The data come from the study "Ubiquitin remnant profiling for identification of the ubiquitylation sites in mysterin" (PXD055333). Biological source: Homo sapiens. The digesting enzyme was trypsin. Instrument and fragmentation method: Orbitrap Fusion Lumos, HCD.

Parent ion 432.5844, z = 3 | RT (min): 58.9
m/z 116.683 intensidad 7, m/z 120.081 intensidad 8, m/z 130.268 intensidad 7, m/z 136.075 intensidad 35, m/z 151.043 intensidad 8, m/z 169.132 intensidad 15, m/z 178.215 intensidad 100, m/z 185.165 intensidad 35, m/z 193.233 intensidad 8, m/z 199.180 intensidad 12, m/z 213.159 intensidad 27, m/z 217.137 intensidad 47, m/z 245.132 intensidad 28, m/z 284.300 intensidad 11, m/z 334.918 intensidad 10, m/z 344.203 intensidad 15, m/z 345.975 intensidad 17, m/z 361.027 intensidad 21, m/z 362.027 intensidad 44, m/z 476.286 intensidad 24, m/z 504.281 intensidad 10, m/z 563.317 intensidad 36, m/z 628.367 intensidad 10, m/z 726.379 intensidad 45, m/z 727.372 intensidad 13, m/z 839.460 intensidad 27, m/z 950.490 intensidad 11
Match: VLMLLYSSK[GG]K
Match confidence: likely, 65%
Other candidates: VLMLLYSSKK[GG] [long shot, 30%]
Too few site-determining ions to place the modification firmly.
Peak assignments, assuming the first: y3 +SK[GG]K 476.286, y4 +S 563.317, y5 +Y 726.379, y6 +L 839.460, b2 +VL 213.159, b3 +M 344.203, a2 185.165, imm. Y 136.075